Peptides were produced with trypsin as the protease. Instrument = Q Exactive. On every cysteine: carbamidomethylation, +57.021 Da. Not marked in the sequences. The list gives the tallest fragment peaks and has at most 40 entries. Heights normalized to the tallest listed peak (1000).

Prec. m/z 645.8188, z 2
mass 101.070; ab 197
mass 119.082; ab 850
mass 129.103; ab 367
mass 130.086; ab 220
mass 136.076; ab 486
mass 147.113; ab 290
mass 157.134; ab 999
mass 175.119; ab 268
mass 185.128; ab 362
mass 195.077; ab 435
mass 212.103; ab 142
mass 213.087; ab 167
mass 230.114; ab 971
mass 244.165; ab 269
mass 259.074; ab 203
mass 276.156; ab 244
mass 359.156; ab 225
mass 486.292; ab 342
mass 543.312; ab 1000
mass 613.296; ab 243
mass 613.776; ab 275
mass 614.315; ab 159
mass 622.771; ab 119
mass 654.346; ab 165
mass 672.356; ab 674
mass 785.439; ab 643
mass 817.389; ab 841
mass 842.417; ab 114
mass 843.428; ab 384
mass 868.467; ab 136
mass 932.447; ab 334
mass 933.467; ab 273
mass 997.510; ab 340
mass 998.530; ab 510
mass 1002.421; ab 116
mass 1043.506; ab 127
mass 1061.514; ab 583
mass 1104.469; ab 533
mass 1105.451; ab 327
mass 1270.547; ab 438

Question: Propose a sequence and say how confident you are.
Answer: {"TQEM[Oxidation]IEGPLEK": "firm"}

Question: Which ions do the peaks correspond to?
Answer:
m/z 101.070: imm(Q)
m/z 129.103: y1-H2O
m/z 130.086: y1-NH3
m/z 147.113: y1
m/z 212.103: b2-H2O
m/z 213.087: b2-NH3
m/z 230.114: b2
m/z 276.156: y2
m/z 359.156: b3
m/z 486.292: y4
m/z 543.312: y5
m/z 654.346: y6-H2O
m/z 672.356: y6
m/z 785.439: y7
m/z 1043.506: y9-H2O
m/z 1061.514: y9

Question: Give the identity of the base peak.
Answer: mz=543.312; ion=y5; description=the last 5 residues (GPLEK), charge 1+

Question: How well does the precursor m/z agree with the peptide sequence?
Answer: The expected m/z is 645.8159, making the error +4.4 ppm.

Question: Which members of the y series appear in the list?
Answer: y1, y2, y4, y5, y6, y7 and y9.

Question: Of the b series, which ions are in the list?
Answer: b2 and b3.